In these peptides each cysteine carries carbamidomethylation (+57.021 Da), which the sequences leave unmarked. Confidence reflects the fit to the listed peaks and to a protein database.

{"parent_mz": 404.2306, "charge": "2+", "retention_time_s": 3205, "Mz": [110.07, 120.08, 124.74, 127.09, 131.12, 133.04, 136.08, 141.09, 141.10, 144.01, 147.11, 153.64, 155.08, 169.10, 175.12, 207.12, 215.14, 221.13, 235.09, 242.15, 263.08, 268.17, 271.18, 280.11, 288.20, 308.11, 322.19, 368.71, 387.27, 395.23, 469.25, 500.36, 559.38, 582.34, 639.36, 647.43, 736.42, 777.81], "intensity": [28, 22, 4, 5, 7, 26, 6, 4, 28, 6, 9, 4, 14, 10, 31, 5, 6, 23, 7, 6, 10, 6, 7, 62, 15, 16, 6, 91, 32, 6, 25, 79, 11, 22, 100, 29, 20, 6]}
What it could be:
1) APGLFFR 0.99
Mass error: +3.4 ppm | Backbone bonds with an ion: 6 of 6 | From protein: Dehydrogenase/reductase SDR family member 7B (Dhrs7b, Q99J47) | Protein's organism: Mus musculus | Measured neutral mass: 806.447 Da | Stretches of unproven order: none
Fragment annotation: imm(F) = 120.08, internal-PG-CO = 127.09, a2 = 141.10, internal-PG = 155.08, b2 = 169.10, y1 = 175.12, internal-PGL = 268.17, y2 = 322.19, y6++ = 368.71, prec-H2O++ = 395.23, y3 = 469.25, y4 = 582.34, y5 = 639.36, y6 = 736.42

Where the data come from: Biological source: Mus musculus. The study asks how loss of TNFα in muscle affects myoblast differentiation and which proteins in the TNFα pathway change. Primary myoblasts from floxed control and TNFα conditional knockout mice were differentiated for 2 days, and their nuclear and cytoplasmic proteins were profiled separately. Sample details: material: primary myoblasts; genotype: floxed control (Tnf flox); time: 2 days differentiation; extract: cytoplasmic protein fraction. The protease here was trypsin. These are HCD spectra acquired on Orbitrap Exploris 480.